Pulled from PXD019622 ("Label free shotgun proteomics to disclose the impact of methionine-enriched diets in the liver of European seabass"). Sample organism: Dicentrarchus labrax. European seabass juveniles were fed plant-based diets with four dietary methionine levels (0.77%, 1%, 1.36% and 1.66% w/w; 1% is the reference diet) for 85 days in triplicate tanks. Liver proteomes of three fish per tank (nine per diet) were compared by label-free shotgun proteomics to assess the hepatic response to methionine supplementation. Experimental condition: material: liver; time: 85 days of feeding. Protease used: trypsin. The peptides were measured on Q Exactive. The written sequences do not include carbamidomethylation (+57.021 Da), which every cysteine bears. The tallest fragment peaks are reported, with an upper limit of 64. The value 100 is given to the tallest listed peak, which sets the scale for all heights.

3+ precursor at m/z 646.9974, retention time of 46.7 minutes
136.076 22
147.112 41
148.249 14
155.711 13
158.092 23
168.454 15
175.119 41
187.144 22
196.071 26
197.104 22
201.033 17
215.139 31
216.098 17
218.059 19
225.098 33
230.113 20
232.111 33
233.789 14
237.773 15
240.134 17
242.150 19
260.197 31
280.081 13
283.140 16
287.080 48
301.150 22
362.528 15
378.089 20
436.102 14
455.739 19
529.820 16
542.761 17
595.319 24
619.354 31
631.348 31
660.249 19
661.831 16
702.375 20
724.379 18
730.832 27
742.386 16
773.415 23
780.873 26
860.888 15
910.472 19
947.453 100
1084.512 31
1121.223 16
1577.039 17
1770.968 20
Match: HSASVIFLHGSGDTGQGLR (prob. 90%)
Mods: none
Elemental formula: C83H131N27O27
Theoretical neutral mass: 1937.9708 Da
Mass error: -0.2 ppm
Bond coverage: 7 of 18
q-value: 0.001
From protein: palmitoyl-protein hydrolase (lyplal1, A0A8C4HRC7)
Position in protein: 18-36
Organism: Dicentrarchus labrax
Precursor neutral mass: 1937.970 Da
Residues the ladder does not order: H1-S2, A3-I6, G10-D13, T14-L18
Peak assignments:
175.119 y1
631.348 y6
947.453 y10
1084.512 y11
542.761 y11 2+
225.098 b2
595.319 b6
742.386 b7
158.092 y1-NH3
724.379 b7-H2O
197.104 a2